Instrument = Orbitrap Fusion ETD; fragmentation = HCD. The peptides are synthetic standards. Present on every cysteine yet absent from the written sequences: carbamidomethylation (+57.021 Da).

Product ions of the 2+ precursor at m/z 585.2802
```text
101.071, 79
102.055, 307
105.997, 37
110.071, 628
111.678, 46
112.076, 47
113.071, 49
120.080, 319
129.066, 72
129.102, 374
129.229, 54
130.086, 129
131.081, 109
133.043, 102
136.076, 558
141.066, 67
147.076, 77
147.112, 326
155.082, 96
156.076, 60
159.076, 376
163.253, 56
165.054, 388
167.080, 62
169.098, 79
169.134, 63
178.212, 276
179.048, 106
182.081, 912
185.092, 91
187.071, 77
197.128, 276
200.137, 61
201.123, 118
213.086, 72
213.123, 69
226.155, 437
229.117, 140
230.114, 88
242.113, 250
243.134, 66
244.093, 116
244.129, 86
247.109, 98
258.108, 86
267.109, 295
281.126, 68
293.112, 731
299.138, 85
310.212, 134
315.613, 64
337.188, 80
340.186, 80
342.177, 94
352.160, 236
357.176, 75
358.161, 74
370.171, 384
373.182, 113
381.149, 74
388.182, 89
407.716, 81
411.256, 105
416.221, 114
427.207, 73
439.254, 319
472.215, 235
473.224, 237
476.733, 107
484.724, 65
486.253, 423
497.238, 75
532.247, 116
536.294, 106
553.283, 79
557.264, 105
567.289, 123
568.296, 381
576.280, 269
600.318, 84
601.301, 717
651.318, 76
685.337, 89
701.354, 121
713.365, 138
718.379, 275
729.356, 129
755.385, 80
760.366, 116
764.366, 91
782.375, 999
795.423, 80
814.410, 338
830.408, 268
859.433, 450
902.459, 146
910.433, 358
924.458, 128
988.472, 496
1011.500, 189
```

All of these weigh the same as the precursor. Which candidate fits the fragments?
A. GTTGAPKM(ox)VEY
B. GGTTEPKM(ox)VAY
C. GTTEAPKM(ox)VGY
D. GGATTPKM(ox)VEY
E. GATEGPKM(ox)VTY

A

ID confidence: 0.99
Interpreted peaks: imm E (102.06), a2+ (131.08), imm Y (136.08), b2-H2O+ (141.07), b2+ (159.08), y1+ (182.08), internal-TGA (230.11), b3-H2O+ (242.11), y2-H2O+ (293.11), b4-H2O+ (299.14), b5-H2O+ (370.17), b5+ (388.18), y7++ (427.21), y9-H2O++ (497.24), parent-CH4SO++ (553.28), internal-PKM(ox)VE (601.30), y6-CH4SO+ (718.38), b8+ (760.37), y6-H2O+ (764.37), y6+ (782.38), b9-CH4SO+ (795.42), b9+ (859.43), y8+ (910.43), b10+ (988.47)